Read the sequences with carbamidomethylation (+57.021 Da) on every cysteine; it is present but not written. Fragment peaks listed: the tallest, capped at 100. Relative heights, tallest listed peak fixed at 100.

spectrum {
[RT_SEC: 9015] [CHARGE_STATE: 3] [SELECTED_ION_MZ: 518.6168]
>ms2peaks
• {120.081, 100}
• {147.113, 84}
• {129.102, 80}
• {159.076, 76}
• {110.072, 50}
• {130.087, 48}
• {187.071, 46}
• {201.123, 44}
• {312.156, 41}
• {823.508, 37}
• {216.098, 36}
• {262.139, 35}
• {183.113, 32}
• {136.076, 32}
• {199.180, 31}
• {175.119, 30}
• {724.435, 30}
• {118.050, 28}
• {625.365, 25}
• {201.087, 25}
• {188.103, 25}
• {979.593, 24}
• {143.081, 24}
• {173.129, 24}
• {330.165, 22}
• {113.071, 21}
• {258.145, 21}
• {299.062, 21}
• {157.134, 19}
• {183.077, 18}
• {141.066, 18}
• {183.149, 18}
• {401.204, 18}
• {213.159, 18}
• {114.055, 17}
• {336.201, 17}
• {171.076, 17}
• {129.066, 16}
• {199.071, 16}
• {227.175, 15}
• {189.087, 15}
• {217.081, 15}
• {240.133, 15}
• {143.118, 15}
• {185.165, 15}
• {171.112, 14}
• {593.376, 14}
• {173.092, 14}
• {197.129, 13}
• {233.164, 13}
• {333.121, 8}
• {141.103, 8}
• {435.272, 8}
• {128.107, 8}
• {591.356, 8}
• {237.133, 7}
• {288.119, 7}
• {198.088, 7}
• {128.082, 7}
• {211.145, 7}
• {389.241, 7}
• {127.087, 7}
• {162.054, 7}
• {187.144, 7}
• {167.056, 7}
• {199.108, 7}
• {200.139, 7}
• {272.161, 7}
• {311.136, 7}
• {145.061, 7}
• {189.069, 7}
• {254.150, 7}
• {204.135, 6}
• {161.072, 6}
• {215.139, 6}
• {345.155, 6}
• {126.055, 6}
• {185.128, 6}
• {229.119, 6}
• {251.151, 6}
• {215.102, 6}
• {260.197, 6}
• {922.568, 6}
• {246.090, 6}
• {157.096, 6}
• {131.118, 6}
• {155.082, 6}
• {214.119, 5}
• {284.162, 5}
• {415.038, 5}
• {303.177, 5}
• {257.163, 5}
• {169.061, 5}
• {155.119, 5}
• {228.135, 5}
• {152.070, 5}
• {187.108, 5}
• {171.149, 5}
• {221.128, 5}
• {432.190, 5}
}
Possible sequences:
  DAISGMGVVVHVIEK - 99%
Modifications: none
Chemical formula: C68H116N18O21S
Error: +0.2 ppm
Explained intensity: 33%
Bonds covered: 8 of 14
Order not shown by the fragments: D1-A2, I3-M6, H11-V12, I13-E14
Annotated peaks: 110.072 imm. H | 129.102 y1-H2O | 130.087 y1-NH3 | 147.113 y1 | 159.076 a2 | 169.061 b2-H2O | 187.071 b2 | 246.090 internal-GMG | 258.145 y2-H2O | 272.161 a3 | 333.121 internal-SGMG | 336.201 internal-VVH | 389.241 y3 | 435.272 internal-VVVH | 625.365 y5 | 724.435 y6 | 823.508 y7 | 922.568 y8 | 979.593 y9

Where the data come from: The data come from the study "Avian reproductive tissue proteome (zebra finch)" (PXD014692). This sample is of Taeniopygia guttata origin. The study characterises the germline-restricted chromosome (GRC) of the zebra finch and tests whether GRC-linked gene paralogs are translated. Testes from seven males and ovaries from two females were analysed by gel-fractionated shotgun proteomics, searching for peptides specific to GRC-linked versus autosomal paralogs. The sample: run type: fraction series; extract: RIPA buffer protein extract, SDS-PAGE in-gel tryptic digest. Digestion: trypsin. The instrument in this experiment was Q Exactive; ions were fragmented by HCD.